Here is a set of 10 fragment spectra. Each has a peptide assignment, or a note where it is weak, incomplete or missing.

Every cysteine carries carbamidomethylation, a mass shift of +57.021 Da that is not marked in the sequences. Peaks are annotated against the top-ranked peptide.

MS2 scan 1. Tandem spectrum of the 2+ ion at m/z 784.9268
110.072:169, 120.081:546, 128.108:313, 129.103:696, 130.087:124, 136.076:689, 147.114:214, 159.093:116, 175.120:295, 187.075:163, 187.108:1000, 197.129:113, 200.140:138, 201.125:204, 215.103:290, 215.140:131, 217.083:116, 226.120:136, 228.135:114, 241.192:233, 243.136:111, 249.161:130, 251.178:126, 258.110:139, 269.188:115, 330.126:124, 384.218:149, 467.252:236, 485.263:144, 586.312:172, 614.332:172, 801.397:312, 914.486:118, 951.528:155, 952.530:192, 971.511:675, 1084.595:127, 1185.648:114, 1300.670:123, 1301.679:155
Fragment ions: 175.120 is y1, 586.312 is y4, 801.397 is y6, 914.486 is y7, 971.511 is y8, 1084.595 is y9, 1185.648 is y10, 1300.670 is y11, 269.188 is b2, 384.218 is b3, 485.263 is b4, 251.178 is b2-H2O, 467.252 is b4-H2O, 128.108 is a1, 241.192 is a2, 159.093 is immonium W, 1301.679 is y11 M+1
Rank 1: (+42.01)-LLDTIGISQPQWR (85%)
Intensity explained: 38%

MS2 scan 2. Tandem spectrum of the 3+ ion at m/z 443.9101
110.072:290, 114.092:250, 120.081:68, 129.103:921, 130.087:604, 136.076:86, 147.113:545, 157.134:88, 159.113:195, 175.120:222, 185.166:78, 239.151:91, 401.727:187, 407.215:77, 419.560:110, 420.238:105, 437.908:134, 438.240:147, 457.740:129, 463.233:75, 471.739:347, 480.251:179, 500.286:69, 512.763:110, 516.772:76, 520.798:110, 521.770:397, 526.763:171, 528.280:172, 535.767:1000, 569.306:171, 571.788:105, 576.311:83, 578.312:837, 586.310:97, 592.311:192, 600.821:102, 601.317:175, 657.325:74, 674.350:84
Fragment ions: 147.113 is y1, 401.727 is y6++, 516.772 is y8++, 528.280 is b4, 657.325 is b5, 407.215 is b6++, 471.739 is b7++, 535.767 is b8++, 592.311 is b9++, 129.103 is y1-H2O, 130.087 is y1-NH3, 457.740 is y7-NH3++, 586.310 is y9-NH3++, 526.763 is b8-H2O++, 114.092 is a1, 500.286 is a4, 437.908 is precursor-H2O+++, 438.240 is precursor-NH3+++
Rank 1: (+42.01)-VRTEEREQIK (80%)

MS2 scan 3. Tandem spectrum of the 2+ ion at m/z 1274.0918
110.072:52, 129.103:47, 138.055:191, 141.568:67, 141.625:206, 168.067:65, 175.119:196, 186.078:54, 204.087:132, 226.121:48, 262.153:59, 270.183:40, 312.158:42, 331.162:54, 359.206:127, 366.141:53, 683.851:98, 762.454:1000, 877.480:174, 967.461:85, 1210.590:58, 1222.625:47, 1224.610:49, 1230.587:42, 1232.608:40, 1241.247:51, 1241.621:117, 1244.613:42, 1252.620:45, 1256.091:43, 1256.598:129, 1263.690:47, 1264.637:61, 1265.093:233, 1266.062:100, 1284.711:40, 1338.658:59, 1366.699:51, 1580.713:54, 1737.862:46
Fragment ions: 175.119 is y1, 262.153 is y2, 967.461 is y8, 1210.590 is y10, 1366.699 is y11, 683.851 is y11++, 1230.587 is y20++, 1580.713 is b13, 1265.093 is precursor-H2O++
Rank 1: SQYEVMAEQN(+0.98)RKDAEAWFTSR (75%)

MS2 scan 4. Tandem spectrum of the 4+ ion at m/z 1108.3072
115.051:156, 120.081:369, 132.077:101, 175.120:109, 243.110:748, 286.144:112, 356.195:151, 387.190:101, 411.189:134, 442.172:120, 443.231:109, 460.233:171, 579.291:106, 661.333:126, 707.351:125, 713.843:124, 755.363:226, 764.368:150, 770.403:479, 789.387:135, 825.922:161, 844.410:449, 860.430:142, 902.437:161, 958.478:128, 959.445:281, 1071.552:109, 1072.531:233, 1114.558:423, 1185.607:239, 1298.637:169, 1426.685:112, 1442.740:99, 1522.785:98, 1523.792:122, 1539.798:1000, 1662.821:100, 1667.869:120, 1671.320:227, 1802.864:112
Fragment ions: 175.120 is y1, 579.291 is y4, 707.351 is y5, 844.410 is y6, 959.445 is y7, 1072.531 is y8, 1185.607 is y9, 1442.740 is y12, 1539.798 is y13, 770.403 is y13++, 1667.869 is y14, 1671.320 is y29++, 1114.558 is y29+++, 115.051 is b2, 243.110 is b3, 356.195 is b4, 443.231 is b5, 460.233 is y3-H2O, 1522.785 is y13-NH3, 825.922 is y14-NH3++, 1662.821 is y29-NH3++, 902.437 is b9-NH3, 1071.552 is b11-H2O, 286.144 is internal-DLG, 387.190 is internal-TDLG, 411.189 is internal-PPTD, 661.333 is internal-PPTDHL, 120.081 is immonium F, 1523.792 is y13-NH3 M+1
Rank 1: GGQLSFTDLGLPPTDHLQASFGFQTFQPSGILLDHQTW(+15.99)TR (40%)

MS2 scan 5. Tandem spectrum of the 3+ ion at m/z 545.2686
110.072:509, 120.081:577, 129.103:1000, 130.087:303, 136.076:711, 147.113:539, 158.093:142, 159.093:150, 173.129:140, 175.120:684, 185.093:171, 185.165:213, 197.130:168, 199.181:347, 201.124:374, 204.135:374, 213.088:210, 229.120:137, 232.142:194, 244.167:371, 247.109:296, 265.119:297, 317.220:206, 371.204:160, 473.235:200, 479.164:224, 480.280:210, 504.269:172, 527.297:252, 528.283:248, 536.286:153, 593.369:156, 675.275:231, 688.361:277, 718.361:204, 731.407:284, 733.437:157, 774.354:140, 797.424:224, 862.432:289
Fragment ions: 147.113 is y1, 731.407 is y6, 688.361 is y11++, 675.275 is b5, 774.354 is b6, 129.103 is y1-H2O, 130.087 is y1-NH3
Rank 1: (+42.01)-SEMREVEGELERK (35%)

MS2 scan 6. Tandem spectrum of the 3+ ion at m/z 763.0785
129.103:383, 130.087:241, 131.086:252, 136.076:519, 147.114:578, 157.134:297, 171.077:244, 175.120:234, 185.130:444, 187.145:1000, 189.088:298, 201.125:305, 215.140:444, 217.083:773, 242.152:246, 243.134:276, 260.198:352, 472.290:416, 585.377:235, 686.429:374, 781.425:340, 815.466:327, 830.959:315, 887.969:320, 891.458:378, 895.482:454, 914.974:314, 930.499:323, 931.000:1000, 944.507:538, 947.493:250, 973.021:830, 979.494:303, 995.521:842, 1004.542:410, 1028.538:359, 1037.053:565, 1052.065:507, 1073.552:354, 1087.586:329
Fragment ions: 175.120 is y1, 472.290 is y4, 585.377 is y5, 686.429 is y6, 815.466 is y7, 944.507 is y8, 1073.552 is y9, 887.969 is y15++, 973.021 is y17++, 1037.053 is y18++, 215.140 is b2, 891.458 is b8, 1004.542 is b9, 1028.538 is y18-NH3++, 187.145 is a2
Rank 1: TLQGLQLDLPLEEETLSLPR, carrying a sodium ion in place of a proton (+21.982 Da) at an undetermined site (90%)

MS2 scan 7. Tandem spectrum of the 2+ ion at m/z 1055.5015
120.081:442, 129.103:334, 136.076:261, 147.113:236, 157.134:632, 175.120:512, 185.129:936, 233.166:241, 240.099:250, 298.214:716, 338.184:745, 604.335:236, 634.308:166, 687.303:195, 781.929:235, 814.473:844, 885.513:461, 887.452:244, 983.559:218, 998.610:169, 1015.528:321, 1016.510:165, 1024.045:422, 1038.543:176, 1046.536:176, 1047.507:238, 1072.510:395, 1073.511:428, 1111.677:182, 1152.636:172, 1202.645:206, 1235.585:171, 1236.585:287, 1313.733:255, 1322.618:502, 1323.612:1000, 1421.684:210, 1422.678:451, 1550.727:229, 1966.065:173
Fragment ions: 175.120 is y1, 338.184 is y2, 687.303 is y5, 1072.510 is y9, 1235.585 is y10, 1322.618 is y11, 1421.684 is y12, 1550.727 is y13, 233.166 is a2, 120.081 is immonium F, 136.076 is immonium Y, 1073.511 is y9 M+1
Rank 1: FLGNQQ(+0.98)VSYGQSLSFDYR (70%); alternatively FLGN(+0.98)QQVSYGQSLSFDYR (10%)
The site of the modification is ambiguous.

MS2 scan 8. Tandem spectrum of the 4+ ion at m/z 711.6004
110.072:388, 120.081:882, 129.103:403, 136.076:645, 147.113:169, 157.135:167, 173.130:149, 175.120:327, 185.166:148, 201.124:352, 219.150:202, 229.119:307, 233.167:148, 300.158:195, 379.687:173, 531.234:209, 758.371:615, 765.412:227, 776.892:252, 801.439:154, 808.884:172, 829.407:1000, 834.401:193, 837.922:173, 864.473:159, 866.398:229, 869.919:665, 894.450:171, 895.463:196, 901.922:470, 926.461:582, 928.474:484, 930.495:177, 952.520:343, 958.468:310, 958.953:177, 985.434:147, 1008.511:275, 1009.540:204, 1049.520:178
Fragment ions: 175.120 is y1, 808.884 is y12++, 866.398 is y13++, 901.922 is y14++, 958.468 is y15++, 531.234 is b4, 758.371 is b7, 379.687 is b7++, 829.407 is b8, 928.474 is b9, 765.412 is b8-CH4SO, 864.473 is b9-CH4SO, 201.124 is internal-DI-CO, 229.119 is internal-DI, 300.158 is internal-LAD, 110.072 is immonium H, 120.081 is immonium F
Rank 1: HM(+15.99)VFLGGAVLADIMKDKDNFWM(+31.99)TR (15%); alternatively HM(+15.99)VFLGGAVLADIMKDKDNFW(+31.99)MTR (10%); alternatively HM(+15.99)VFLGGAVLADIM(+31.99)KDKDNFWMTR (10%)
The site of the modification is ambiguous.

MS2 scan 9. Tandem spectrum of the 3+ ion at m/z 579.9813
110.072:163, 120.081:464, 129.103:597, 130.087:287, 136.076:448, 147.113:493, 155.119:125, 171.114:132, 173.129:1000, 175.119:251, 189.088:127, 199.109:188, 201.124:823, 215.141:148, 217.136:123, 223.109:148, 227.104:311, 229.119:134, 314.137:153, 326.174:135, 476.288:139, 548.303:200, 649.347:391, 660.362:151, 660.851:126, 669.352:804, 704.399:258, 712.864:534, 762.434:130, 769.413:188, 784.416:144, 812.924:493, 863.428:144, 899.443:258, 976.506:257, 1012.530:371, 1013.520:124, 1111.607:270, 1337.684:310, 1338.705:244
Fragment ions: 147.113 is y1, 548.303 is y5, 649.347 is y6, 762.434 is y7, 899.443 is y8, 1012.530 is y9, 1111.607 is y10, 1337.684 is y12, 669.352 is y12++, 712.864 is y13++, 769.413 is y14++, 812.924 is y15++, 201.124 is b2, 976.506 is b9, 129.103 is y1-H2O, 130.087 is y1-NH3, 173.129 is a2, 189.088 is internal-TS, 199.109 is internal-PE-CO, 215.141 is internal-LT, 227.104 is internal-PE, 229.119 is internal-EV, 314.137 is internal-SPE, 326.174 is internal-PEV
Rank 1: LSLSPEVLDLTSNSLK, carrying a sodium ion in place of a proton (+21.982 Da) at an undetermined site (90%)

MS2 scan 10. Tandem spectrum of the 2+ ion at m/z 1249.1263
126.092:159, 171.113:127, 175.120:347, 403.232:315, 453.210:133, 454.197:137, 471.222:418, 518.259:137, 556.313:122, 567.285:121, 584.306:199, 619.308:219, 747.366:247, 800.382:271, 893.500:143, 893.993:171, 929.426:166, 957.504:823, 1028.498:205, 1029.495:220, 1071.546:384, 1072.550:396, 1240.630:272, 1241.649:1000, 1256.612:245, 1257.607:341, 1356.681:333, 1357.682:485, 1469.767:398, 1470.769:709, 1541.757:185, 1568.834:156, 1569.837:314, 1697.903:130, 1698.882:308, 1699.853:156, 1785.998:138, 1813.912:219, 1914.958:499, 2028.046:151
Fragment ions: 175.120 is y1, 403.232 is y3, 518.259 is y4, 619.308 is y5, 747.366 is y6, 957.504 is y8, 1071.546 is y9, 1241.649 is y11, 1356.681 is y12, 1469.767 is y13, 1568.834 is y14, 171.113 is b1, 471.222 is b4, 584.306 is b5, 800.382 is b7, 929.426 is b8, 1028.498 is b9, 1256.612 is b11, 453.210 is b4-H2O, 454.197 is b4-NH3, 567.285 is b5-NH3, 556.313 is a5, 1029.495 is b9 M+1, 1072.550 is y9 M+1, 1257.607 is b11 M+1, 1357.682 is y12 M+1, 1470.769 is y13 M+1
Rank 1: (+42.01)-KANDITDEVLDGLNPIQTDVER (90%)
Intensity explained: 75%

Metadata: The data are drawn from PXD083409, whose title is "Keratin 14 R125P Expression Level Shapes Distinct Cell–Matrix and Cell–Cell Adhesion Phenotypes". The sample was obtained from Homo sapiens. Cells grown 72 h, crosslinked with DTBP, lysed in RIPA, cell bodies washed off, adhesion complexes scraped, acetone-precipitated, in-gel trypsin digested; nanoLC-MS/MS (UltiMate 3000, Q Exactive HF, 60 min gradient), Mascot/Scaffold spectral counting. Conditions of this sample: material: integrin adhesion complexes from keratinocytes; time: 72 h culture; extract: DTBP-crosslinked integrin adhesion complex isolation, in-gel trypsin digestion. Enzymatic digestion was performed using trypsin. Mass spectrometer: Q Exactive HF.